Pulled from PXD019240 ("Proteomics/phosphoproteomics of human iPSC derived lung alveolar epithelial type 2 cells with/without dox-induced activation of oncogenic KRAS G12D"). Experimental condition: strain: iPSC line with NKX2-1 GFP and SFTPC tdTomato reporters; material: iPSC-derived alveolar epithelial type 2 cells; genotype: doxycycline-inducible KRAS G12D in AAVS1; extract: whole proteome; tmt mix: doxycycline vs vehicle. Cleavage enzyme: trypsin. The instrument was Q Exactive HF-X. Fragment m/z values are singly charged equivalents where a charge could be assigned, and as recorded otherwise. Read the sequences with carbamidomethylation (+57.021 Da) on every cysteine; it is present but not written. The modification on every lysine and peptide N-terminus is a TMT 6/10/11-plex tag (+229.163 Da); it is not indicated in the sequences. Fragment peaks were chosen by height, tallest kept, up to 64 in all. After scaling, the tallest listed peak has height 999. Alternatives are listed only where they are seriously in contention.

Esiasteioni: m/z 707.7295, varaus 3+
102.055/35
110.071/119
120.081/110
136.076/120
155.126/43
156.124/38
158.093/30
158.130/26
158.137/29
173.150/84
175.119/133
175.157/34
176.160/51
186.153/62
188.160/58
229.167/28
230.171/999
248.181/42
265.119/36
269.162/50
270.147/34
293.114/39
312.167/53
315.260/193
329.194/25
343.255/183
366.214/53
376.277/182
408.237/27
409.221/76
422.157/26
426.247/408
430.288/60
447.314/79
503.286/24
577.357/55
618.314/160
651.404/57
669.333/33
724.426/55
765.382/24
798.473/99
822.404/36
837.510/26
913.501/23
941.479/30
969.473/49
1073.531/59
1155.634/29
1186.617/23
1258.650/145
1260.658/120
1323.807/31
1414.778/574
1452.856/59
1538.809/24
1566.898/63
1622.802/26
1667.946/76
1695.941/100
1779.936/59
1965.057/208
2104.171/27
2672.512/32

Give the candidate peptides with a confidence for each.
ISFFLEKENEPPGR - 0.99

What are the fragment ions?
102.055 [imm. E], 120.081 [imm. F], 158.093 [y1-NH3+], 175.119 [y1+], 230.171 [intact tag], 312.167 [y3-NH3+], 315.260 [a1+], 329.194 [y3+], 343.255 [b1+], 408.237 [y4-H2O+], 409.221 [y4-NH3+], 426.247 [y4+], 430.288 [b2+], 577.357 [b3+], 669.333 [y6+], 724.426 [b4+], 837.510 [b5+], 1155.634 [y8+], 1323.807 [b7+], 1452.856 [b8+], 1566.898 [b9+], 1667.946 [a10+], 1695.941 [b10+]